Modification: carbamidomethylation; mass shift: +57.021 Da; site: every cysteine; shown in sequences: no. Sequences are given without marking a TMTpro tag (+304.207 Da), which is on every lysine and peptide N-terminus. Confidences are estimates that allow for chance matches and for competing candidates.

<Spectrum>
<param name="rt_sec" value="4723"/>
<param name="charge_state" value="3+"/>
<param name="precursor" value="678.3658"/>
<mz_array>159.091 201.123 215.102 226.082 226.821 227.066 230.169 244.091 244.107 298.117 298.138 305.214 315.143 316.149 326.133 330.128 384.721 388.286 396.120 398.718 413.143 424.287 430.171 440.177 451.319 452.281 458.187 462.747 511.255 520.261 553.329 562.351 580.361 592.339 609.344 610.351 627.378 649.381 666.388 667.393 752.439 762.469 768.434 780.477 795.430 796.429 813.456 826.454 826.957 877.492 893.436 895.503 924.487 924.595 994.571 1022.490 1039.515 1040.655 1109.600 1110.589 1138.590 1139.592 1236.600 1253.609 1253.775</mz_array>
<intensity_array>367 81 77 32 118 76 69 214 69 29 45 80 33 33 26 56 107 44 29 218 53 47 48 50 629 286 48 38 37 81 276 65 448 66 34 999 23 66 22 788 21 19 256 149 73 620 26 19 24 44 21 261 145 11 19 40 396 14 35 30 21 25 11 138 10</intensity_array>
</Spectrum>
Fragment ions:
imm(W) 159.091
internal LS 201.123
internal DV 215.102
internal QD 244.091
internal GW 244.107
internal DLS-H2O 298.138
intact tag 305.214
internal WQ 315.143
internal DLS 316.149
internal DVD 330.128
a1 424.287
internal WQD 430.171
y1 451.319
b1 452.281
internal QDVD 458.187
b2 553.329
y2-H2O 562.351
y2 580.361
b3-H2O 592.339
b3 610.351
y3-H2O 649.381
y3 667.393
y4-H2O 762.469
a4 768.434
y4 780.477
b4 796.429
y5-H2O 877.492
y5 895.503
b5 924.487
y6 994.571
b6-NH3 1022.490
b6 1039.515
y7 1109.600
a7 1110.589
b7 1138.590
b7 iso1 1139.592
b8 1253.609
Interpretation: FTGWQDVDLSEK
Confidence in the match: confident, 99%
Modifications: only the fixed ones | Cleavages seen: 11 of 11 | Protein: 2,3-bisphosphoglycerate-dependent phosphoglycerate mutase (gpmA, Q6MJP3) | Location: 20-31 | Species: Bdellovibrio bacteriovorus | Observed mass: 2032.076 Da

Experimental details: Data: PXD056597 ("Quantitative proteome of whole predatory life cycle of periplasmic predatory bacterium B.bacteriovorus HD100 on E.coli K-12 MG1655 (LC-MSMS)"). This sample is of Bdellovibrio bacteriovorus HD100 origin. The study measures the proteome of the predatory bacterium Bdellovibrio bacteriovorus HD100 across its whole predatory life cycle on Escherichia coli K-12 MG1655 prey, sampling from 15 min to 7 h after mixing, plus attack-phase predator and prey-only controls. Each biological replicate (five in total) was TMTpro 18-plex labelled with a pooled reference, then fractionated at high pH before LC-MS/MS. Recorded for this sample: strain: HD100 and K-12 MG1655; material: cell pellet; genotype: wild type; medium: Ca/HEPES buffer. Proteins were subjected to digestion with trypsin. Instrument: Orbitrap Fusion Lumos.